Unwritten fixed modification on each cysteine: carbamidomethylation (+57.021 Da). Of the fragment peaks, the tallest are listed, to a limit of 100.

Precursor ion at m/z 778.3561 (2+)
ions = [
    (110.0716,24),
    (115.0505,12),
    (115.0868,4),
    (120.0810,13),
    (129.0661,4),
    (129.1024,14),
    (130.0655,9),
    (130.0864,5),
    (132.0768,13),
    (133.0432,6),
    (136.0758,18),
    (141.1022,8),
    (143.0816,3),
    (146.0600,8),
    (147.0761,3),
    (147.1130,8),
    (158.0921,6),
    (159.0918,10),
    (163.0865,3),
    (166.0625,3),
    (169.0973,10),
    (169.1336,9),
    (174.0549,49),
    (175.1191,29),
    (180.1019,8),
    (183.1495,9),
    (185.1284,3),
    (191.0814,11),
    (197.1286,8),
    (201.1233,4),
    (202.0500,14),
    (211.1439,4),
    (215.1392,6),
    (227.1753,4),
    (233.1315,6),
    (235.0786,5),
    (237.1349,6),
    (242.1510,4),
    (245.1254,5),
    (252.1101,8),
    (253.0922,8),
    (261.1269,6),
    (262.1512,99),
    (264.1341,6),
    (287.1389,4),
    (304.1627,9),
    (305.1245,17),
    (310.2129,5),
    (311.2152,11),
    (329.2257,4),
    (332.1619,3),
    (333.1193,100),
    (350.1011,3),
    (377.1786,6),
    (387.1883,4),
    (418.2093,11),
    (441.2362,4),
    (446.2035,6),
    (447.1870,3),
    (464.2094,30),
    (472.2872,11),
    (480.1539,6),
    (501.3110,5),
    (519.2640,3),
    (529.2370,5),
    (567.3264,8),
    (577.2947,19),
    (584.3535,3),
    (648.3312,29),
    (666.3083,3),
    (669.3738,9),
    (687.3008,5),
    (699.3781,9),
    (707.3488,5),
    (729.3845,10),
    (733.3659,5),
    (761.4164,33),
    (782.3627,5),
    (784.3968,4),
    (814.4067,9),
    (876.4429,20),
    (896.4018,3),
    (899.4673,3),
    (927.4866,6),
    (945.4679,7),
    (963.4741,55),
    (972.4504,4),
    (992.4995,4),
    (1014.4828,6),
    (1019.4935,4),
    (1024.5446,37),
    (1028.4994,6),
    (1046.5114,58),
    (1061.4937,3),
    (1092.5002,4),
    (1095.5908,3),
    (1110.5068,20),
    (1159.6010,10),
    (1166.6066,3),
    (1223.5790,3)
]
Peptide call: GGW[Dioxidation]IM[Oxidation]SDLAISDSR
Estimated probability: 0.90
Alternatives: none found
Modified residues: dioxidation on W3 and oxidation on M5
Elemental formula: C64H102N18O25S
Theoretical neutral mass: 1554.6984 Da
Matched intensity: 55%
Bonds covered: 12 of 13
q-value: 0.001
Neutral mass: 1554.698 Da
Stretches of unproven order: none
Marked peaks:
175.1191 y1
262.1512 y2
377.1786 y3
464.2094 y4
577.2947 y5
648.3312 y6
761.4164 y7
876.4429 y8
963.4741 y9
1110.5068 y10
115.0505 b2
333.1193 b3
446.2035 b4
1092.5002 b10
158.0921 y1-NH3
245.1254 y2-NH3
447.1870 y4-NH3
945.4679 y9-H2O
1046.5114 y10-CH4SO
1159.6010 y11-CH4SO
529.2370 b5-CH4SO
1028.4994 b10-CH4SO
305.1245 a3
418.2093 a4
185.1284 internal LA
201.1233 internal IS
233.1315 internal IM[Oxidation]-CO
261.1269 internal IM[Oxidation]
332.1619 internal W[Dioxidation]I
350.1011 internal M[Oxidation]SD
387.1883 internal SDLA
159.0918 W immonium

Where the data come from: The study covers Spodoptera frugiperda and Trichoplusia ni. Sample details: strain: Sf21; material: cells; extract: tryptic peptides, high pH reversed-phase prefractionated; method: MaxQuant Andromeda peak list, HCD FTMS. Proteins were cut into peptides with trypsin. Note that fragments of known charge are reported as if singly charged.